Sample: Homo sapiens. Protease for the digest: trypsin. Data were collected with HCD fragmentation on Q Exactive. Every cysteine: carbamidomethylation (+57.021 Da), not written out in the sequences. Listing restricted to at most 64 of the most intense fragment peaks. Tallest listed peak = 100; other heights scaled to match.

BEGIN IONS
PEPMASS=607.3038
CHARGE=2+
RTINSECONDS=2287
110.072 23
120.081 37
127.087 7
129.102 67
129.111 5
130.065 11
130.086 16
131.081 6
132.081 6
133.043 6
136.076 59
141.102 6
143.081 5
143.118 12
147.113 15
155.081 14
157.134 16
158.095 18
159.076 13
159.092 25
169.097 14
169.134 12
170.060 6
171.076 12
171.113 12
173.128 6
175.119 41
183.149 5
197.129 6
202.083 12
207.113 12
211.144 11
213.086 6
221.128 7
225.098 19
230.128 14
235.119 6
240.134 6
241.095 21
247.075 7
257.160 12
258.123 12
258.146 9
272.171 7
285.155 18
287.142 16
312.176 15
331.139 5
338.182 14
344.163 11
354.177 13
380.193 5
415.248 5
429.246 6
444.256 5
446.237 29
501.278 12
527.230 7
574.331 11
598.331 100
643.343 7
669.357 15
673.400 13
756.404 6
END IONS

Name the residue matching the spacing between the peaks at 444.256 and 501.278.
The match is glycine (G): gap 57.022, residue mass 57.021.

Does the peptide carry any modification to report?
Yes, namely acetylation on the N-terminus.

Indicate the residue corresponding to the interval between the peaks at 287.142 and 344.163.
With a residue mass of 57.021, glycine (G) matches the gap of 57.021.

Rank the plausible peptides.
[Acetyl]-MLGNSAPGPATR
Certainty: 99%
Competing matches: none close

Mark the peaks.
y6	598.33
y1	175.12
internal LGN	285.16
b2	287.14
y5	501.28
b3	344.16
b5-18	527.23
y8	756.40
y4	444.26

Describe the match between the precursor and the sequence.
The expected m/z is 607.3033, making the error +0.8 ppm.

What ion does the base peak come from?
mz=598.331; ion=y6; description=the last 6 residues (PGPATR), charge 1+